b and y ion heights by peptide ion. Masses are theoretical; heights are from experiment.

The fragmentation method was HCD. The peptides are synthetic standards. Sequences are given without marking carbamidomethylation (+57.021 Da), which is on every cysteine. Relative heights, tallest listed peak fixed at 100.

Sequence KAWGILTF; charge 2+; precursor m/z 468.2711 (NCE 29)
166.086 100 y1
200.139 4 b2
267.134 76 y2
278.666 1 b5(2+)
335.208 2 b6(2+)
380.218 8 y3
385.732 13 b7(2+)
386.219 10 b3
443.240 3 b4
550.324 1 y5
556.324 51 b5
669.408 79 b6
736.403 2 y6
770.456 53 b7

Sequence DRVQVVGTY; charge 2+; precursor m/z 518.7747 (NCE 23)
182.081 62 y1
272.135 2 b2
283.129 21 y2
299.669 2 b5(2+)
340.150 27 y3
349.203 5 b6(2+)
371.204 2 b3
377.714 6 b7(2+)
428.238 20 b8(2+)
439.219 12 y4
499.262 12 b4
538.287 4 y5
598.331 43 b5
666.346 1 y6
697.399 100 b6
754.421 36 b7
855.468 66 b8

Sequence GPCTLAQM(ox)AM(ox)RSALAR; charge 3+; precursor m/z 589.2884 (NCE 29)
155.081 27 b2
175.119 15 y1
246.156 2 y2
315.112 41 b3
337.209 1 y6(2+)
410.727 3 y7(2+)
416.160 8 b4
446.245 5 y8(2+)
519.763 10 y9(2+)
529.244 6 b5
583.792 26 y10(2+)
619.311 100 y11(2+)
675.853 67 y12(2+)
726.377 99 y13(2+)
806.392 76 y14(2+)

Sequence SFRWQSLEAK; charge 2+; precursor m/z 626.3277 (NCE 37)
147.113 74 y1
218.150 90 y2
235.108 7 b2
347.193 11 y3
391.209 23 b3
396.693 8 b6(2+)
431.227 2 y7(2+)
453.235 2 b7(2+)
460.277 4 y4
547.309 6 y5
577.288 8 b4
675.367 4 y6
705.347 22 b5
792.379 54 b6
861.446 7 y7
905.463 37 b7
1034.505 100 b8
1105.542 14 b9

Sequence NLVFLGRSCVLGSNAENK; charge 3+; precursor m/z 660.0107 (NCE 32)
147.113 55 y1
228.134 80 b2
261.156 43 y2
327.203 46 b3
461.235 11 y4
474.271 5 b4
524.274 31 b9(2+)
575.278 8 y5
662.310 30 y6
696.338 43 y13(2+)
719.332 28 y7
752.880 33 y14(2+)
759.398 7 b14(2+)
826.415 100 y15(2+)
832.416 22 y8
875.949 74 y16(2+)
931.484 8 y9
1047.540 5 b9
1146.609 6 b10
1391.670 9 y13

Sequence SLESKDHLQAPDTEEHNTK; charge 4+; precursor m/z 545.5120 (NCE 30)
147.113 7 y1
201.123 56 b2
248.160 4 y2
250.135 8 y4(2+)
314.656 8 y5(2+)
330.166 7 b3
357.496 2 y9(3+)
362.203 10 y3
379.177 4 y6(2+)
399.193 10 b7(2+)
429.701 34 y7(2+)
455.735 11 b8(2+)
461.556 7 y12(3+)
487.215 2 y8(2+)
499.262 16 y4
507.243 3 y13(3+)
519.764 11 b9(2+)
535.741 58 y9(2+)
555.283 13 b10(2+)
571.260 28 y10(2+)
588.283 8 y15(3+)
606.615 3 b16(3+)
617.294 54 y16(3+)
628.305 18 y5
635.289 12 y11(2+)
644.629 4 b17(3+)
660.308 100 y17(3+)
660.320 100 b6
661.323 40 b12(2+)
678.312 4 b18(3+)
691.831 4 y12(2+)
698.003 7 y18(3+)
711.847 7 b13(2+)
757.348 6 y6
760.360 3 y13(2+)
776.368 5 b14(2+)
797.379 11 b7
817.874 2 y14(2+)
858.395 6 y7
910.463 5 b8
973.422 4 y8
1038.521 2 b9
1070.475 12 y9
1109.559 2 b10
1141.512 4 y10

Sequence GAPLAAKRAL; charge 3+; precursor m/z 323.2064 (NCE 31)
129.066 16 b2
132.102 3 y1
244.171 1 y4(2+)
279.690 7 y5(2+)
315.208 20 y6(2+)
359.240 10 y3
371.750 12 y7(2+)
420.277 4 y8(2+)
487.335 14 y4
558.372 35 y5
629.409 100 y6
742.493 41 y7

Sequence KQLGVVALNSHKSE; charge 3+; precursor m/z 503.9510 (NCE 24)
148.060 16 y1
235.092 12 y2
257.161 6 b2
294.143 12 y5(2+)
313.205 9 b6(2+)
348.724 23 b7(2+)
351.164 16 y6(2+)
363.187 14 y3
370.245 7 b3
405.266 12 b8(2+)
407.706 36 y7(2+)
427.266 5 b4
443.225 21 y8(2+)
492.759 18 y9(2+)
500.246 22 y4
505.803 6 b10(2+)
526.335 40 b5
570.804 24 y11(2+)
574.333 5 b11(2+)
587.278 30 y5
625.403 37 b6
627.346 80 y12(2+)
638.380 15 b12(2+)
681.896 15 b13(2+)
691.375 100 y13(2+)
696.440 68 b7
701.321 67 y6
809.524 13 b8
814.405 21 y7
885.442 20 y8
984.511 7 y9
1140.601 6 y11

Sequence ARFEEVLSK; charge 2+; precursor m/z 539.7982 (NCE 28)
147.113 33 y1
228.146 2 b2
234.145 78 y2
317.153 3 b5(2+)
347.229 18 y3
352.695 4 y6(2+)
366.687 3 b6(2+)
423.229 3 b7(2+)
446.297 10 y4
466.745 7 b8(2+)
504.257 6 b4
575.340 5 y5
633.299 43 b5
704.383 11 y6
732.367 79 b6
845.452 100 b7
851.451 11 y7
932.484 48 b8

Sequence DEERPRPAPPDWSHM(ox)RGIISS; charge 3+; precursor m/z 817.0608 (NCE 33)
106.050 3 y1
193.082 6 y2
245.077 3 b2
392.191 10 b6(2+)
476.236 12 b8(2+)
530.221 8 b4
573.289 9 b10(2+)
630.802 100 b11(2+)
701.333 3 y12(2+)
723.842 3 b12(2+)
749.859 3 y13(2+)
767.358 9 b13(2+)
783.374 4 b6
835.887 3 b14(2+)
960.481 4 y17(2+)
1189.578 8 y10

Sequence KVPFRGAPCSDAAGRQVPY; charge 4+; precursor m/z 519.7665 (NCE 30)
182.081 20 y1
228.171 14 b2
279.134 100 y2
338.517 1 b9(3+)
378.202 2 y3
378.729 4 b7(2+)
427.256 1 b8(2+)
453.228 1 b13(3+)
506.261 1 y4
507.271 4 b9(2+)
524.268 1 b15(3+)
550.787 1 b10(2+)
566.955 7 b16(3+)
599.977 4 b17(3+)
608.301 7 b11(2+)
632.328 1 b18(3+)
643.819 2 b12(2+)
662.362 1 y5
719.383 10 y6
756.452 1 b7
790.421 7 y7
849.928 2 b16(2+)
861.458 3 y8
976.485 1 y9